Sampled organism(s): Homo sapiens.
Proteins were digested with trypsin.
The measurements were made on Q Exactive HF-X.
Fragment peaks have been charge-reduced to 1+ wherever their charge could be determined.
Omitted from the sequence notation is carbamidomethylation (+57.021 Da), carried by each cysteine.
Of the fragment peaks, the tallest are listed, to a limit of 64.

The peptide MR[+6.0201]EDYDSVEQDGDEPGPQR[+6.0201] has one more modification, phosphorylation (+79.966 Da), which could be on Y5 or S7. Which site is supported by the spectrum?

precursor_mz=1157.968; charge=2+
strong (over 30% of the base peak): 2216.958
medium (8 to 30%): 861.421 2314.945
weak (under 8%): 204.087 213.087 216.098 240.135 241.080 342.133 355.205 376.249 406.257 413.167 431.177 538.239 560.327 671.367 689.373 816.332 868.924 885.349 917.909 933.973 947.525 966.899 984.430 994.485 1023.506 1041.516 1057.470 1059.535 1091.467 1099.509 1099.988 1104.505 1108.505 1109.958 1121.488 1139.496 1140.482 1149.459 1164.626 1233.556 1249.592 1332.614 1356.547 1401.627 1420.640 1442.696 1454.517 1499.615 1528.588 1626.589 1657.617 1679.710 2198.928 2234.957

A fit to b6+ at 816.332 and y13+ at 1499.615 is obtained with S7 and not with Y5. The site is S7, that is, MR[+6.0201]EDYDS[+79.9663]VEQDGDEPGPQR[+6.0201].

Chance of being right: 99%
Fragment ions: {"406.257": "y3+", "560.327": "y5+", "689.373": "y6+", "861.421": "y8+", "1104.505": "y10+", "1233.556": "y11+", "1332.614": "y12+", "1499.615": "y13+", "538.239": "b4+", "816.332": "b6+", "1454.517": "b11+", "1626.589": "b13+", "671.367": "y6-H2O+", "1401.627": "y13-H3PO4+", "1679.710": "y15-H3PO4+", "885.349": "b7-H3PO4+", "984.430": "b8-H3PO4+", "1356.547": "b11-H3PO4+", "1528.588": "b13-H3PO4+", "1657.617": "b14-H3PO4+", "1149.459": "p-NH3++", "2314.945": "p+", "342.133": "int. DEP"}